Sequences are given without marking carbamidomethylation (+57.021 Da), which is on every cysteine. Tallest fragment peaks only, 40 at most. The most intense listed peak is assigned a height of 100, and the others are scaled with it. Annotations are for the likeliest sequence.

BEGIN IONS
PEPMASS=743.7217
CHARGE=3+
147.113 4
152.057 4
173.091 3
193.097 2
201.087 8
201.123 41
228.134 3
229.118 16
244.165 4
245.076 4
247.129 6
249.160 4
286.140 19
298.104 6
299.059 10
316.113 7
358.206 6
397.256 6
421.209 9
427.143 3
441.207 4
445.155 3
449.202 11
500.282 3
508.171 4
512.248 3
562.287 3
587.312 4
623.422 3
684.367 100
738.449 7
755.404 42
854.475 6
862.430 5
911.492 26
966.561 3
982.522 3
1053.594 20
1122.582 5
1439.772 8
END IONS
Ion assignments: [(147.113, "y1 +K"), (244.165, "y2 +P"), (358.206, "y3 +N"), (500.282, "y5 +AA"), (587.312, "y6 +S"), (684.367, "y7 +P"), (755.404, "y8 +A"), (854.475, "y9 +V"), (911.492, "y10 +G"), (982.522, "y11 +A"), (229.118, "b2 +DI"), (286.140, "b3 +G"), (449.202, "b4 +Y"), (562.287, "b5 +L"), (862.430, "b8 +SNV"), (1122.582, "y13-H2O"), (201.123, "a2"), (421.209, "a4"), (173.091, "TA internal"), (228.134, "NL internal"), (441.207, "PSAAN internal")]
Proposed peptides:
#1 DIGYLSNVNLGTAGVAPSAANPK, almost certain
PTMs: none | Formula: C97H157N27O33 | Error: -0.2 ppm | Explained intensity: 74% | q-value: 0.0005 | Taxon: Caenorhabditis elegans | Measured neutral mass: 2228.143 Da | Order taken from the database: D1-I2, S6-V8, N9-T12

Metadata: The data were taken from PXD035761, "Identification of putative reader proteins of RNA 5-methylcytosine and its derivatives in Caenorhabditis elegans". Taxon: Caenorhabditis elegans. Digested with trypsin. Acquisition was done on Q Exactive. Where isotope peaks gave a fragment's charge, it was converted to its singly charged m/z.